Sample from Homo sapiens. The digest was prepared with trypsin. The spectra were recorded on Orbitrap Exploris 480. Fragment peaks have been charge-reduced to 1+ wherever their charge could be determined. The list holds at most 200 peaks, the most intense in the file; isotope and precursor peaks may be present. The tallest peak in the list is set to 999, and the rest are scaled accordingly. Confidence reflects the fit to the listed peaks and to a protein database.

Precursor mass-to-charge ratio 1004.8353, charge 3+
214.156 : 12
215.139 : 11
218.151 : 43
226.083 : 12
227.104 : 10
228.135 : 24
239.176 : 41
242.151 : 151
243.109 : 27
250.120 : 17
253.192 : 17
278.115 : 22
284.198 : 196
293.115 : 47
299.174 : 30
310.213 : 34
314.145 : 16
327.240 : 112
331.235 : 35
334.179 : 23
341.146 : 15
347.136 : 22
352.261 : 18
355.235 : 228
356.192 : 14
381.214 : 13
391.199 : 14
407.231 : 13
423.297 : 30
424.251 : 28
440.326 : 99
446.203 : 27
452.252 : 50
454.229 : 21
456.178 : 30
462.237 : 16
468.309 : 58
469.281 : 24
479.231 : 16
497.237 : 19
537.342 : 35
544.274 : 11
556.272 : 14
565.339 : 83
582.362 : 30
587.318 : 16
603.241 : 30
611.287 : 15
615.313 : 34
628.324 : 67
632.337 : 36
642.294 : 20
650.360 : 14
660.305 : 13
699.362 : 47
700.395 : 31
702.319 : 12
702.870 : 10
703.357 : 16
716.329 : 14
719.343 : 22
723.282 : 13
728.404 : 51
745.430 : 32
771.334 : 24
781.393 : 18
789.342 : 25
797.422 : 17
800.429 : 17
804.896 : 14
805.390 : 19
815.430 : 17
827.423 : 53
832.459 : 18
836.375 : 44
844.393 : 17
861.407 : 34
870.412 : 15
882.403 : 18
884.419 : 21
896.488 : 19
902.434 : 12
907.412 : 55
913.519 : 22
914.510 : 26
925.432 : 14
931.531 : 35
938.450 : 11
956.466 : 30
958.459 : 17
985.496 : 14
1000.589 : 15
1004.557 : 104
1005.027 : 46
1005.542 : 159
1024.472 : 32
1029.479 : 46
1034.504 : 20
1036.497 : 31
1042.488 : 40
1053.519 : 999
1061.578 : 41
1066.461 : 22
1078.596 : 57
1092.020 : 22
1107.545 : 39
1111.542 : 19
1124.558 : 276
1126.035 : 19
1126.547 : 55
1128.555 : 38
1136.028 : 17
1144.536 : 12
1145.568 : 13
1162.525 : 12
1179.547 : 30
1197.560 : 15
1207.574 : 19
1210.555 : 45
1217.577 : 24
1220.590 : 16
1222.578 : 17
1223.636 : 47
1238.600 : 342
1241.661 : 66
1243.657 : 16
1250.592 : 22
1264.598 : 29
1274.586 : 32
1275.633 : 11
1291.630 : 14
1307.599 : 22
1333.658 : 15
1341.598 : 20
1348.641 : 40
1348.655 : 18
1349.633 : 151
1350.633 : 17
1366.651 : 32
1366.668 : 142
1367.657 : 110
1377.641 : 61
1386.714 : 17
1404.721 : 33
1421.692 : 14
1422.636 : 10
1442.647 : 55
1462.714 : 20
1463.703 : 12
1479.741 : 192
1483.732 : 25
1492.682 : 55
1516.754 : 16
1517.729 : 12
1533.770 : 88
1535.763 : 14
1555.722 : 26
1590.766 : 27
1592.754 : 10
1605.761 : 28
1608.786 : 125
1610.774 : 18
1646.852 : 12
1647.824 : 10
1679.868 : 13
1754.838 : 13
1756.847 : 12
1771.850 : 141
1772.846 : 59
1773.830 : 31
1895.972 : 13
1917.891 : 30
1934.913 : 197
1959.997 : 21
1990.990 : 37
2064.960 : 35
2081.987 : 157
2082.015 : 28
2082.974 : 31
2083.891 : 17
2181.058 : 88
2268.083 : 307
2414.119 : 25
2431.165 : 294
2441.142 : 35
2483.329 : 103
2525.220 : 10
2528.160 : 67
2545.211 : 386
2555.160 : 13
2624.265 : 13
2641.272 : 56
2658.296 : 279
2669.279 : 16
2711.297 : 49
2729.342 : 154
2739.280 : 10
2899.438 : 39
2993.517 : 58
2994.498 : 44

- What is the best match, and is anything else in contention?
  LGLALNYSVFYYEIQNAPEQAC(cam)HLAK - 98%

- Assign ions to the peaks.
  - y2, 218.151
- y3, 331.235
- y5, 628.324
- y6, 699.362
- y7, 827.423
- y8, 956.466
- y9, 1053.519
- y10, 1124.558
- y11, 1238.600
- y12, 1366.651
- y13, 1479.741
- y14, 1608.786
- y14 2+, 804.896
- y15, 1771.850
- y16, 1934.913
- y17, 2081.987
- y18, 2181.058
- y19, 2268.083
- y20, 2431.165
- y22, 2658.296
- y24 2+, 1421.692
- y25, 2899.438
- b3, 284.198
- b4, 355.235
- b6, 582.362
- b7, 745.430
- b8, 832.459
- b9, 931.531
- b10, 1078.596
- b11, 1241.661
- b12, 1404.721
- b13, 1533.770
- b14, 1646.852
- b17, 1959.997
- b22, 2545.211
- y8-H2O, 938.450
- y9-NH3, 1036.497
- y11-H2O, 1220.590
- y11-NH3 2+, 611.287
- y12-H2O, 1348.641
- y12-NH3, 1349.633
- y13-NH3, 1462.714
- y14-H2O, 1590.766
- y15-NH3, 1754.838
- y16-NH3, 1917.891
- y17-NH3, 2064.960
- y19-NH3 2+, 1126.035
- y20-NH3, 2414.119
- y20-NH3 2+, 1207.574
- y21-NH3 2+, 1264.598
- y22-NH3, 2641.272
- y23-H2O, 2711.297
- b6-NH3, 565.339
- b7-NH3, 728.404
- b8-NH3, 815.430
- b9-H2O, 913.519
- b9-NH3, 914.510
- b10-NH3, 1061.578
- b12-H2O, 1386.714
- b13-NH3, 1516.754
- a4, 327.240
- internal-IQ-CO, 214.156
- internal-PE, 227.104
- internal-LN, 228.135
- internal-IQ, 242.151
- internal-QN, 243.109
- internal-NY-CO, 250.120
- internal-NY, 278.115
- internal-YE, 293.115
- internal-ALN, 299.174
- internal-QNA, 314.145
- internal-SVF, 334.179
- internal-IQN, 356.192
- internal-LNY, 391.199
- internal-YYE, 456.178
- internal-ALNY, 462.237
- y12-NH3 iso1, 1350.633
- y15 iso1, 1772.846
- y17 iso1, 2082.974